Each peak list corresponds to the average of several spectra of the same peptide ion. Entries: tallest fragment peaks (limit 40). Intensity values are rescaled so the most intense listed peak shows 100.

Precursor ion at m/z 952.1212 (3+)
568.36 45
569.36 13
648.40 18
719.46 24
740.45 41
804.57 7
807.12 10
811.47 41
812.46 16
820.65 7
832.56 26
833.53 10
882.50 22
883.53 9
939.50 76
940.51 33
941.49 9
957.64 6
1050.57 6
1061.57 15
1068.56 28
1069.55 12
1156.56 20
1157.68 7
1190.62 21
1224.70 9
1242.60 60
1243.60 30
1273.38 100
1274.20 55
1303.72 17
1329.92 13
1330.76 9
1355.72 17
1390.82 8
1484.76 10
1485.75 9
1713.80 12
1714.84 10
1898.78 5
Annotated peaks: [(568.36, "y4"), (740.45, "y6 +GD"), (811.47, "y7 +A"), (882.50, "y8 +A"), (939.50, "y9 +G"), (1068.56, "y10 +E"), (1242.60, "y12 +SS"), (1355.72, "y13 +L"), (1484.76, "y14 +E"), (1713.80, "y16 +ND"), (1224.70, "y23^2+"), (1273.38, "y24^2+ +P"), (1329.92, "y25^2+ +I"), (820.65, "b8"), (957.64, "b9 +H"), (807.12, "b15^2+"), (1050.57, "y10-H2O"), (569.36, "y4 isotope"), (812.46, "y7 isotope"), (883.53, "y8 isotope"), (940.51, "y9 isotope"), (1069.55, "y10 isotope"), (1243.60, "y12 isotope"), (1485.75, "y14 isotope"), (1714.84, "y16 isotope")]
Ranked matches:
#1 VPIPADQVHAINDELSSEGAAGDYETR: near certain
Modifications: none; Calculated monoisotopic mass: 2853.3417 Da; Share of listed intensity explained: 72%; Backbone bonds with an ion: 15 of 26

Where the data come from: Sample organism: Zea mays. Peptides were fragmented with HCD. The fragment scans are low resolution (about ±0.5 m/z).